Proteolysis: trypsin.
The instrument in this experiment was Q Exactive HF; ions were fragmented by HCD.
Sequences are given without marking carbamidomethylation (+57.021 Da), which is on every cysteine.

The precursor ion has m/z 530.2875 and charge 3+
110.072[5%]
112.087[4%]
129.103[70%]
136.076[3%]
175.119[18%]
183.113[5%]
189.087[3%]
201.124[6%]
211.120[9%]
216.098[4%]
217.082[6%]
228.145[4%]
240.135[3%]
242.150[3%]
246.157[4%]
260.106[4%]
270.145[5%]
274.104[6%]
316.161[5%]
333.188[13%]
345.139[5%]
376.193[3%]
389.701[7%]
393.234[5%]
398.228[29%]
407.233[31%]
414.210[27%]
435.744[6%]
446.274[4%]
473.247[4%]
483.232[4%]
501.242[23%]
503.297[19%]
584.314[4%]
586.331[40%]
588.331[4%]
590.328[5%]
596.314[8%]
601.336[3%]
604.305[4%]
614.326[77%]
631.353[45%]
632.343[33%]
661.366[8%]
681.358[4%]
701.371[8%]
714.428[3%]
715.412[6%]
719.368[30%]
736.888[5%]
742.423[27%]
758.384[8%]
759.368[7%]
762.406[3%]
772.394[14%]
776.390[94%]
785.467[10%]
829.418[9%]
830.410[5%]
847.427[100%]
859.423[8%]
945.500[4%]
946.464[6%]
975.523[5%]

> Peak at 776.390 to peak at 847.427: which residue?
Observed difference: 71.037. Matching residue: alanine (A). Residue mass: 71.037.

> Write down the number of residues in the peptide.
It has 16 residues.

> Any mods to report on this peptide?
No.

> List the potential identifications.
{"ARADSLKAGSEGLSAR": 0.99}

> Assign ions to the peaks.
112.087  R-NH3 immonium
175.119  y1
183.113  internal-SL-H2O
189.087  internal-SE-CO
201.124  internal-SL
211.120  b2-NH3
216.098  internal-AGS
217.082  internal-SE
228.145  b2
246.157  y2
274.104  internal-ADS
316.161  y3-NH3
333.188  y3
345.139  internal-AGSE
398.228  b8-H2O 2+
407.233  b8 2+
414.210  b4
435.744  b9 2+
446.274  y4
473.247  a5
483.232  b5-H2O
501.242  b5
503.297  y5
586.331  a6
596.314  b6-H2O
614.326  b6
632.343  y6
681.358  y14 2+
714.428  a7
719.368  y7
742.423  b7
758.384  y8-H2O
759.368  y8-NH3
776.390  y8
829.418  y9-H2O
847.427  y9
975.523  y10

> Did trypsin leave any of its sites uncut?
2, C-terminal to R2 and K7.